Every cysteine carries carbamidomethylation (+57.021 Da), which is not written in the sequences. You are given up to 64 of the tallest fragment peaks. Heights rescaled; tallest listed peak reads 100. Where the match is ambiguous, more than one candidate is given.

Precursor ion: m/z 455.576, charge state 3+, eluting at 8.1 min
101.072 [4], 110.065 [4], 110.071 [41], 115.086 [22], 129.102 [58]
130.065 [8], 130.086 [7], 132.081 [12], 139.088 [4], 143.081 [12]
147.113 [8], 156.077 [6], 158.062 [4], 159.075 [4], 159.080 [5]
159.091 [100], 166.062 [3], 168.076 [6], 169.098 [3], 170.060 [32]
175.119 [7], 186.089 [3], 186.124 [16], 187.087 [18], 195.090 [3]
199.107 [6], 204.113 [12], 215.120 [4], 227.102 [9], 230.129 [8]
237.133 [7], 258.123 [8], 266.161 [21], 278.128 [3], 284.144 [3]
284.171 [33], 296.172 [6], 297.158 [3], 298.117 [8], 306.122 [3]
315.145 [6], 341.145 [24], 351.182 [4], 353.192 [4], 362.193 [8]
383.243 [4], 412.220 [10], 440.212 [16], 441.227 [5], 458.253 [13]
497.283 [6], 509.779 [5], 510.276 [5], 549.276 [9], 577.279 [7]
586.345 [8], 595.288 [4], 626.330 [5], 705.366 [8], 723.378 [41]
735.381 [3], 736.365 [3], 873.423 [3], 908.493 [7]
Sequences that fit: {"AAWQGKPENVHK": "99%"}
Calculated monoisotopic mass: 1363.6997 Da | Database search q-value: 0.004 | Protein: Fructose-bisphosphate aldolase (CSKR_113606, A0A8T1MDJ1) | Measured neutral mass: 1363.706 Da | Cleavage: one end was not made by the enzyme
Peak annotations: 101.07 imm. Q; 110.07 imm. H; 115.09 a2; 129.10 y1-18; 130.09 y1-17; 143.08 b2; 147.11 y1; 159.09 imm. W; 186.09 int QG; 186.12 int GK; 199.11 int PE-28; 227.10 int PE; 230.13 int AW-28; 237.13 int VH; 258.12 int AW; 266.16 y2-18; 284.17 y2; 315.15 int WQ; 341.15 int PEN; 362.19 y6^2; 383.24 y3; 412.22 int GKPE; 440.21 int PENV; 497.28 y4; 509.78 y9-18^2; 510.28 y9-18^2 M+1; 626.33 y5; 705.37 y6-18; 723.38 y6; 908.49 y8

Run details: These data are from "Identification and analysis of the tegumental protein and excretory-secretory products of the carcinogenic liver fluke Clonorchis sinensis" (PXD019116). Species in the dataset: Rattus norvegicus and Clonorchis sinensis. The protease here was trypsin. Acquired on LTQ Orbitrap Elite.